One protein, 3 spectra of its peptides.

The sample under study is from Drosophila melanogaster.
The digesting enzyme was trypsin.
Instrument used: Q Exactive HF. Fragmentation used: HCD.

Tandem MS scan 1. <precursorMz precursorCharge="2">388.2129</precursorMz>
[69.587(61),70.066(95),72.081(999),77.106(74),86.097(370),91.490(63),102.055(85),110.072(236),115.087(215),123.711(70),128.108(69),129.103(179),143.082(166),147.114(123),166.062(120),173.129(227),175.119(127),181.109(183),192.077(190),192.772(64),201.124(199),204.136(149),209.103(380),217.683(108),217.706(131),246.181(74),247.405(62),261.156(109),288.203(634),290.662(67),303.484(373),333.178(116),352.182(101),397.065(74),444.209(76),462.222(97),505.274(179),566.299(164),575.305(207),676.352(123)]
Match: VTLEEGK
Assignment confidence: 99%
Annotated peaks:
[69.587(61) unassigned,70.066(95) unassigned,72.081(999) immonium V,77.106(74) unassigned,86.097(370) immonium L/I,91.490(63) unassigned,102.055(85) immonium E,110.072(236) unassigned,115.087(215) unassigned,123.711(70) unassigned,128.108(69) unassigned,129.103(179) y1-H2O,143.082(166) unassigned,147.114(123) y1,166.062(120) unassigned,173.129(227) a2,175.119(127) unassigned,181.109(183) unassigned,192.077(190) unassigned,192.772(64) unassigned,201.124(199) b2,204.136(149) y2,209.103(380) unassigned,217.683(108) unassigned,217.706(131) unassigned,246.181(74) unassigned,247.405(62) unassigned,261.156(109) unassigned,288.203(634) unassigned,290.662(67) unassigned,303.484(373) unassigned,333.178(116) y3,352.182(101) unassigned,397.065(74) unassigned,444.209(76) y4-H2O,462.222(97) y4,505.274(179) unassigned,566.299(164) unassigned,575.305(207) y5,676.352(123) y6]

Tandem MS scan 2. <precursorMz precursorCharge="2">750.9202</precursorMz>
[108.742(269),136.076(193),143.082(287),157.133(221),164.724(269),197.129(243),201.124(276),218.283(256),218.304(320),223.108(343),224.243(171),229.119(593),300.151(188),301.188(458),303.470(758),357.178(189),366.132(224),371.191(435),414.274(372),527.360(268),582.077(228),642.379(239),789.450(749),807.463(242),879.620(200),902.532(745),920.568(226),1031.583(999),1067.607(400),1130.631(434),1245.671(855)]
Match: AAIDVEIFDLLGPK
Assignment confidence: 99%
Annotated peaks:
[108.742(269) unassigned,136.076(193) unassigned,143.082(287) b2,157.133(221) unassigned,164.724(269) unassigned,197.129(243) unassigned,201.124(276) int ID-CO,218.283(256) unassigned,218.304(320) unassigned,223.108(343) unassigned,224.243(171) unassigned,229.119(593) int ID,300.151(188) unassigned,301.188(458) y3,303.470(758) unassigned,357.178(189) unassigned,366.132(224) unassigned,371.191(435) b4,414.274(372) y4,527.360(268) y5,582.077(228) unassigned,642.379(239) y6,789.450(749) y7,807.463(242) unassigned,879.620(200) unassigned,902.532(745) y8,920.568(226) unassigned,1031.583(999) y9,1067.607(400) unassigned,1130.631(434) y10,1245.671(855) y11]

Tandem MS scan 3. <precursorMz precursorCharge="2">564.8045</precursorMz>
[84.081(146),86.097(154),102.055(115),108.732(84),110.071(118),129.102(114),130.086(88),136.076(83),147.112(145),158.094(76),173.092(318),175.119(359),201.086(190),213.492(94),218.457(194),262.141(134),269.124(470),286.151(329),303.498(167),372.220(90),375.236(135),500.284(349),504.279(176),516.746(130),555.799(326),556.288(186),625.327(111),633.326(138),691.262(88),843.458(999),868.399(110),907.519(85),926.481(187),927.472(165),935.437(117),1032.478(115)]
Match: ERPIEESLR
Assignment confidence: 99%
Annotated peaks:
[84.081(146) unassigned,86.097(154) immonium L/I,102.055(115) a1,108.732(84) unassigned,110.071(118) unassigned,129.102(114) unassigned,130.086(88) unassigned,136.076(83) unassigned,147.112(145) unassigned,158.094(76) y1-NH3,173.092(318) unassigned,175.119(359) y1,201.086(190) unassigned,213.492(94) unassigned,218.457(194) unassigned,262.141(134) unassigned,269.124(470) b2-NH3,286.151(329) b2,303.498(167) unassigned,372.220(90) unassigned,375.236(135) y3,500.284(349) y8²⁺,504.279(176) y4,516.746(130) unassigned,555.799(326) p-H2O²⁺,556.288(186) p-NH3²⁺,625.327(111) b5,633.326(138) y5,691.262(88) unassigned,843.458(999) y7,868.399(110) unassigned,907.519(85) unassigned,926.481(187) unassigned,927.472(165) unassigned,935.437(117) unassigned,1032.478(115) unassigned]

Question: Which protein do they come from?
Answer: Probable glutamine--tRNA ligase (GlnRS, Q9Y105).

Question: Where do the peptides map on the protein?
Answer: AAIDVEIFDLLGPK (170-183), ERPIEESLR (380-388), VTLEEGK (409-415).

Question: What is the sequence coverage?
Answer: 30 of 778 residues, which is 4%.